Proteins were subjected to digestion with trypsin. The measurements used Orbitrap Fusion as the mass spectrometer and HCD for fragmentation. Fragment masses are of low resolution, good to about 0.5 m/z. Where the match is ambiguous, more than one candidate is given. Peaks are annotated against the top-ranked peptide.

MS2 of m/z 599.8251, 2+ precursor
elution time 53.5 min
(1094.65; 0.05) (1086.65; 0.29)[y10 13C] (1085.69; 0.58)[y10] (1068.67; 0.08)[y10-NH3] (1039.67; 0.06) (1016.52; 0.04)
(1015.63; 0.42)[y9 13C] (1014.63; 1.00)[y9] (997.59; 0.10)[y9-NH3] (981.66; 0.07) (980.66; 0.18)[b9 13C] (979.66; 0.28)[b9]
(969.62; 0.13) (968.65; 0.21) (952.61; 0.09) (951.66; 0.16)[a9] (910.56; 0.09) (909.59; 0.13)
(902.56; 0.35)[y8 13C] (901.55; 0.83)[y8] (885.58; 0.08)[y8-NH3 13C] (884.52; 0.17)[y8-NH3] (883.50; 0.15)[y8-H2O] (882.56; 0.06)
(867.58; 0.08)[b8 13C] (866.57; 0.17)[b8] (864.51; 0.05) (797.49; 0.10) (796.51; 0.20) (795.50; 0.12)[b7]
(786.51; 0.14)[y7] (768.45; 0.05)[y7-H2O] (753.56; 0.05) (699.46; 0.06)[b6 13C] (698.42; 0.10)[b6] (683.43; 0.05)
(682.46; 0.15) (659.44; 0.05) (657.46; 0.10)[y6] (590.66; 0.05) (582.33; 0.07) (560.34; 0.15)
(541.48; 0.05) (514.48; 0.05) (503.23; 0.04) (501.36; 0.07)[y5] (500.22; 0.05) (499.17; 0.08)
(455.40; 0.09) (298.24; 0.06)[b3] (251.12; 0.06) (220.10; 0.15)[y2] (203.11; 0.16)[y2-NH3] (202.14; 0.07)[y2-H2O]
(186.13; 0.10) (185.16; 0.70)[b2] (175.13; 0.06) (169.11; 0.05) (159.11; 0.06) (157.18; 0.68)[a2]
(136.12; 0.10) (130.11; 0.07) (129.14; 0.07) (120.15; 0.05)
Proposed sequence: IAIS[Formyl]ERPALNS [90%]
PTMs: formylation on S4
Formula: C51H87N15O18
Calculated mass: 1197.6354 Da
Error: +0.2 ppm
Bond coverage: 9 of 10